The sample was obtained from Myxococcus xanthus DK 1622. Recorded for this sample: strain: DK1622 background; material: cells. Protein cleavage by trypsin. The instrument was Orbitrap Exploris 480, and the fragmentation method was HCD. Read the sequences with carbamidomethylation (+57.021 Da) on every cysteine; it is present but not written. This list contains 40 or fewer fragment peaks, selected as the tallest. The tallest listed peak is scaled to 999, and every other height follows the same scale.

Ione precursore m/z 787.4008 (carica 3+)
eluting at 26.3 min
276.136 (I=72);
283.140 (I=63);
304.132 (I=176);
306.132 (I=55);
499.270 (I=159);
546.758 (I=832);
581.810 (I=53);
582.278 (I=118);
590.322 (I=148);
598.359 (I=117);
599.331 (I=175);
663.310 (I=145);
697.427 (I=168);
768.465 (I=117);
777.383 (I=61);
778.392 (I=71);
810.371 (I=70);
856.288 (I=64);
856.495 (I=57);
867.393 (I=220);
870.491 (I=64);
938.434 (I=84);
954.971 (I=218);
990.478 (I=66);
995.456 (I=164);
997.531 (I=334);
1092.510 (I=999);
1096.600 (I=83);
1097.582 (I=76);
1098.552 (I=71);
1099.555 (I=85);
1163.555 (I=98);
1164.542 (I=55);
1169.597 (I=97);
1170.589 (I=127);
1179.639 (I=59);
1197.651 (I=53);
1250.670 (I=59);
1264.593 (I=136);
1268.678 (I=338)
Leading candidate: KGLDAIVANDVTAPGAGFGTDTNR
Assignment confidence: secure, 99%
Mods: none
Calculated mass: 2359.1768 Da
Matched intensity: 77%
Bond coverage: 12 of 23
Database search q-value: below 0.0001
Source protein: Coenzyme A biosynthesis bifunctional protein CoaBC (coaBC, Q1D455)
Taxon: Myxococcus xanthus
Order taken from the database: K1-I6, N9-D10, G19-R24
Annotation:
276.136 (I=72) (int AGF);
283.140 (I=63) (int PGAG);
304.132 (I=176) (?);
306.132 (I=55) (?);
499.270 (I=159) (b10++);
546.758 (I=832) (y11++);
581.810 (I=53) (?);
582.278 (I=118) (y12++);
590.322 (I=148) (b12-H2O++);
598.359 (I=117) (b6+);
599.331 (I=175) (b12++);
663.310 (I=145) (y6+);
697.427 (I=168) (b7+);
768.465 (I=117) (b8+);
777.383 (I=61) (?);
778.392 (I=71) (?);
810.371 (I=70) (y7+);
856.288 (I=64) (?);
856.495 (I=57) (?);
867.393 (I=220) (y8+);
870.491 (I=64) (?);
938.434 (I=84) (y9+);
954.971 (I=218) (?);
990.478 (I=66) (?);
995.456 (I=164) (y10+);
997.531 (I=334) (b10+);
1092.510 (I=999) (y11+);
1096.600 (I=83) (b11+);
1097.582 (I=76) (?);
1098.552 (I=71) (?);
1099.555 (I=85) (?);
1163.555 (I=98) (y12+);
1164.542 (I=55) (?);
1169.597 (I=97) (?);
1170.589 (I=127) (?);
1179.639 (I=59) (b12-H2O+);
1197.651 (I=53) (b12+);
1250.670 (I=59) (b13-H2O+);
1264.593 (I=136) (y13+);
1268.678 (I=338) (b13+)